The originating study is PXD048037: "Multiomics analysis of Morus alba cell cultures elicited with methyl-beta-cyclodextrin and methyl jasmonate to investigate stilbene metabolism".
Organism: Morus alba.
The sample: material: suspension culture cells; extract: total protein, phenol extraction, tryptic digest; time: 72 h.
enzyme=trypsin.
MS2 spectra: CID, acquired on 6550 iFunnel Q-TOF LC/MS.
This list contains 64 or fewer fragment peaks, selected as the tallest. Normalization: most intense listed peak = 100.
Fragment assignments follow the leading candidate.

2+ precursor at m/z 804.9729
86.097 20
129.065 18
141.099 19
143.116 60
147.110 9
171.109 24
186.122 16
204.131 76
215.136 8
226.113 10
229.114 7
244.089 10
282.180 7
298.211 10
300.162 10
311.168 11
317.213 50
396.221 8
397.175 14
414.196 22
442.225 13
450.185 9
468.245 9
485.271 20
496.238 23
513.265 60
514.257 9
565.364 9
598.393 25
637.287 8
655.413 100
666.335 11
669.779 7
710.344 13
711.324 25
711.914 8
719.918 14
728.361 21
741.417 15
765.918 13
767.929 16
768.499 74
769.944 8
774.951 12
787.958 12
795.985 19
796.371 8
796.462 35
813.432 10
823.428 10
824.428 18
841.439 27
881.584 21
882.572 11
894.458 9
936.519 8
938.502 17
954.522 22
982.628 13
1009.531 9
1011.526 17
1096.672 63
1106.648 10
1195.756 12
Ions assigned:
147.11  y1 +K
204.13  y2 +G
317.21  y3 +I
598.39  y6 +PAL
655.41  y7 +G
768.50  y8 +I
881.58  y9 +I
982.63  y10 +T
1096.67  y11 +N
1195.76  y12 +V
719.92  y14^2 +EN
171.11  b2 +AV
414.20  b4 +EN
513.27  b5 +V
728.36  b7 +NT
841.44  b8 +I
954.52  b9 +I
186.12  y2-H2O
397.18  b4-NH3
496.24  b5-NH3
710.34  b7-H2O
711.32  b7-NH3
823.43  b8-H2O
824.43  b8-NH3
936.52  b9-H2O
143.12  a2
485.27  a5
796.46  parent-NH3^2
282.18  int(PAL)
298.21  int(ALI)
86.10  Imm-L/I
Proposed peptides:
1) AVENVNTIIGPALIGK (99%)
PTMs: none; Monoisotopic mass: 1607.9247 Da; Measured neutral mass: 1607.931 Da; Residues the ladder does not order: A1-V2, E3-N4, P11-L13